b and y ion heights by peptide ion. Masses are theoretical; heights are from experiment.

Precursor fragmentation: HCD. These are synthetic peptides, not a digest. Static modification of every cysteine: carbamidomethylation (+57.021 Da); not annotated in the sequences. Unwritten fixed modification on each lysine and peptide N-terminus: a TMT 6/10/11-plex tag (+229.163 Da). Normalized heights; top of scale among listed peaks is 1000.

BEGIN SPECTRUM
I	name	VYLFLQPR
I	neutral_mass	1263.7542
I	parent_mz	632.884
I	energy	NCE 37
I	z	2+
175.119: 140 <y1>
272.172: 350 <y2>
329.239: 570 <b1>
400.230: 60 <y3>
492.302: 390 <b2>
513.314: 110 <y4>
605.386: 680 <b3>
660.383: 210 <y5>
752.454: 1000 <b4>
773.467: 250 <y6>
865.539: 510 <b5>
936.530: 870 <y7>
993.597: 300 <b6>
END SPECTRUM

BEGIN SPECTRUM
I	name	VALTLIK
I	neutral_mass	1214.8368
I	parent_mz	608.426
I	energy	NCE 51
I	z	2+
329.239: 950 <b1>
376.276: 490 <y1>
400.276: 1000 <b2>
489.360: 200 <y2>
513.360: 450 <b3>
602.444: 100 <y3>
614.407: 360 <b4>
703.492: 60 <y4>
727.492: 50 <b5>
816.576: 20 <y5>
END SPECTRUM

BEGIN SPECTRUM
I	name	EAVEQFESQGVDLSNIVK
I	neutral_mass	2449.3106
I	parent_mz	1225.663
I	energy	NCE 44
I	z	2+
359.213: 860 <b1>
376.276: 540 <y1>
430.250: 1000 <b2>
475.344: 290 <y2>
529.318: 590 <b3>
588.428: 90 <y3>
658.361: 590 <b4>
702.471: 60 <y4>
759.422: 20 <y12 2+>
786.419: 550 <b5>
789.503: 70 <y5>
902.587: 60 <y6>
933.488: 180 <b6>
1017.614: 30 <y7>
1062.531: 180 <b7>
1149.562: 40 <b8>
1277.621: 30 <b9>
1334.643: 50 <b10>
END SPECTRUM

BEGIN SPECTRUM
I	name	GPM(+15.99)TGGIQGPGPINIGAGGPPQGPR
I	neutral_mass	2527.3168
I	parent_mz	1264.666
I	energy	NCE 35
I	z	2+
175.119: 80 <y1>
272.172: 130 <y2>
287.192: 420 <b1>
329.193: 210 <y3>
384.244: 70 <b2>
457.252: 50 <y4>
531.280: 100 <b3>
554.305: 120 <y5>
632.328: 120 <b4>
651.357: 470 <y6>
689.349: 80 <b5>
694.376: 20 <y15 2+>
708.379: 220 <y7>
742.902: 50 <y16 2+>
746.370: 170 <b6>
765.400: 380 <y8>
771.413: 40 <y17 2+>
835.442: 20 <y18 2+>
836.437: 180 <y9>
859.455: 210 <b7>
893.459: 820 <y10>
987.513: 270 <b8>
1006.543: 310 <y11>
1044.535: 180 <b9>
1120.586: 450 <y12>
1121.573: 170 <y24 2+>
1141.587: 10 <b10>
1198.609: 70 <b11>
1233.670: 100 <y13>
1330.723: 340 <y14>
1387.744: 170 <y15>
1408.746: 40 <b13>
1484.797: 710 <y16>
1522.789: 50 <b14>
1541.818: 1000 <y17>
1635.873: 40 <b15>
1669.877: 430 <y18>
1692.894: 10 <b16>
1763.931: 20 <b17>
1782.961: 90 <y19>
1820.953: 20 <b18>
1839.982: 120 <y20>
1897.004: 350 <y21>
1998.052: 90 <y22>
END SPECTRUM

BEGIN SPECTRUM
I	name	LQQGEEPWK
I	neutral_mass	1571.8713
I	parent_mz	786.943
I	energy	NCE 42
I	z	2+
343.254: 950 <b1>
376.276: 1000 <y1>
471.313: 660 <b2>
562.355: 230 <y2>
599.371: 250 <b3>
656.393: 200 <b4>
659.408: 910 <y3>
785.435: 390 <b5>
788.450: 110 <y4>
914.478: 260 <b6>
917.493: 30 <y5>
974.514: 80 <y6>
1011.531: 30 <b7>
1102.573: 30 <y7>
1230.632: 30 <y8>
END SPECTRUM

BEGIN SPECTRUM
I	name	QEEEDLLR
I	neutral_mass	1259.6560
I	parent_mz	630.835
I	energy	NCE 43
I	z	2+
175.119: 1000 <y1>
288.203: 100 <y2>
358.229: 240 <b1>
401.287: 590 <y3>
487.271: 180 <b2>
516.314: 90 <y4>
616.314: 120 <b3>
645.357: 60 <y5>
745.357: 90 <b4>
774.399: 50 <y6>
860.383: 510 <b5>
903.442: 30 <y7>
973.468: 50 <b6>
END SPECTRUM

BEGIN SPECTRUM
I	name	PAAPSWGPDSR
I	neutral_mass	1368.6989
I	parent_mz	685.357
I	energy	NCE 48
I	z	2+
175.119: 280 <y1>
262.151: 1000 <y2>
327.223: 40 <b1>
398.260: 510 <b2>
469.297: 310 <b3>
474.231: 20 <y4>
531.252: 50 <y5>
566.350: 20 <b4>
653.382: 70 <b5>
717.331: 20 <y6>
804.363: 10 <y7>
901.416: 40 <y8>
972.453: 10 <y9>
END SPECTRUM

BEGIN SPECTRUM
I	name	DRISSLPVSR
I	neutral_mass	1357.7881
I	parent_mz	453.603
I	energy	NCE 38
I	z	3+
175.119: 430 <y1>
229.640: 240 <y4 2+>
251.153: 290 <b2 2+>
262.151: 110 <y2>
286.182: 10 <y5 2+>
307.695: 20 <b3 2+>
345.197: 120 <b1>
351.211: 50 <b4 2+>
361.219: 130 <y3>
394.727: 250 <b5 2+>
451.269: 720 <b6 2+>
458.272: 1000 <y4>
499.795: 450 <b7 2+>
501.298: 10 <b2>
507.806: 190 <y9 2+>
549.329: 210 <b8 2+>
571.356: 110 <y5>
592.845: 120 <b9 2+>
658.388: 120 <y6>
701.414: 10 <b4>
745.420: 120 <y7>
788.446: 30 <b5>
858.504: 80 <y8>
901.530: 60 <b6>
END SPECTRUM